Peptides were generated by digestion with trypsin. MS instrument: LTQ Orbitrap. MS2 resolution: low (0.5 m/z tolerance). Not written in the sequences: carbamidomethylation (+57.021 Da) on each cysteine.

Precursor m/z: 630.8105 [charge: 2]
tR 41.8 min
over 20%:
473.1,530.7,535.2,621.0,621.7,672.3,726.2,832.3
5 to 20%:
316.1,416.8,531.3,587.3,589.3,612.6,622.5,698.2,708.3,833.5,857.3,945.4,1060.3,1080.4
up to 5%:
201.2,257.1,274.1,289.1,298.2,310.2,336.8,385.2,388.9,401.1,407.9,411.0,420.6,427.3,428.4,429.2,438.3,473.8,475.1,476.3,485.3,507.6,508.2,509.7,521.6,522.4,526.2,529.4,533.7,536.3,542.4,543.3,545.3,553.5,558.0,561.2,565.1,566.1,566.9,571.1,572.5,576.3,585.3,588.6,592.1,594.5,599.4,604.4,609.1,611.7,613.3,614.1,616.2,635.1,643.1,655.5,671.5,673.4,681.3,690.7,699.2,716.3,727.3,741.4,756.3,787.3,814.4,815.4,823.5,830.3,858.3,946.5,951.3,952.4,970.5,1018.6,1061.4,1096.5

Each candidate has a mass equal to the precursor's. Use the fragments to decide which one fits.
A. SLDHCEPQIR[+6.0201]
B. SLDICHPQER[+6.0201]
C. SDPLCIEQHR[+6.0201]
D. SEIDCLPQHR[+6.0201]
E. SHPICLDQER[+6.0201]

Answer: B, SLDICHPQER[+6.0201]. The b and y ion matches total 10 for A, 21 for B, 4 for C, 5 for D and 10 for E.

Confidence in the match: high, 99%
Marked peaks: 201.2 -> b2+ | 298.2 -> b3-H2O+ | 316.1 -> b3+ | 429.2 -> b4+ | 438.3 -> y3+ | 473.1 -> y7++ | 530.7 -> y8++ | 535.2 -> y4+ | 536.3 -> y4+ M+1 | 561.2 -> a5+ | 587.3 -> y9++ | 589.3 -> b5+ | 621.7 -> parent-H2O++ | 672.3 -> y5+ | 673.4 -> y5+ M+1 | 698.2 -> a6+ | 708.3 -> b6-H2O+ | 726.2 -> b6+ | 727.3 -> b6+ M+1 | 815.4 -> y6-NH3+ | 832.3 -> y6+ | 833.5 -> y6+ M+1 | 945.4 -> y7+ | 946.5 -> y7+ M+1 | 951.3 -> b8+ | 952.4 -> b8+ M+1 | 1060.3 -> y8+ | 1061.4 -> y8+ M+1 | 1080.4 -> b9+